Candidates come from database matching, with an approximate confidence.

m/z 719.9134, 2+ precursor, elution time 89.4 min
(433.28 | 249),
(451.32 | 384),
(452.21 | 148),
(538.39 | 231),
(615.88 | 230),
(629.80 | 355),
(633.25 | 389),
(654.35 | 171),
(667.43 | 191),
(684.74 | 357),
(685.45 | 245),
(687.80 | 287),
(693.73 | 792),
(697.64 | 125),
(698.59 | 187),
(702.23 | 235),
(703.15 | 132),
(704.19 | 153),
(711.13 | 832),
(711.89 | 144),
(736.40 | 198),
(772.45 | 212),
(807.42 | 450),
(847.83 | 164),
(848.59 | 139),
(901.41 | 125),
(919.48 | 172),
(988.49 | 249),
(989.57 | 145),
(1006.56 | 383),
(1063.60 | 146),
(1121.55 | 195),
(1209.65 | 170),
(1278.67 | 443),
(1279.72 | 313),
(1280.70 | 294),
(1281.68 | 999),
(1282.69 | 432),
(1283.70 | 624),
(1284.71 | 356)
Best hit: (+304.21)-QSFSFSK(+304.21) (confidence 0.99)
Chemical formula: C54[13C]14H105N11[15N]4O18
Precursor error: +0.7 ppm
Share of listed intensity explained: 30%
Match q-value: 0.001
From protein: Adenomatous polyposis coli protein (APC, P25054)
Protein's organism: Homo sapiens
Measured neutral mass: 1437.812 Da
Annotated peaks: 433.28: b1, 451.32: y1, 452.21: y1 M+1, 538.39: y2, 667.43: b3, 685.45: y3, 711.13: precursor-H2O++, 736.40: b4-H2O, 772.45: y4, 901.41: b5, 919.48: y5, 988.49: b6, 1006.56: y6

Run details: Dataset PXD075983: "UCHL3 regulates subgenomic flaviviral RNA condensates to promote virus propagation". Species: Homo sapiens. Proteolysis: trypsin. These are CID spectra acquired on Q Exactive HF. The fragment scans are low resolution (about ±0.5 m/z).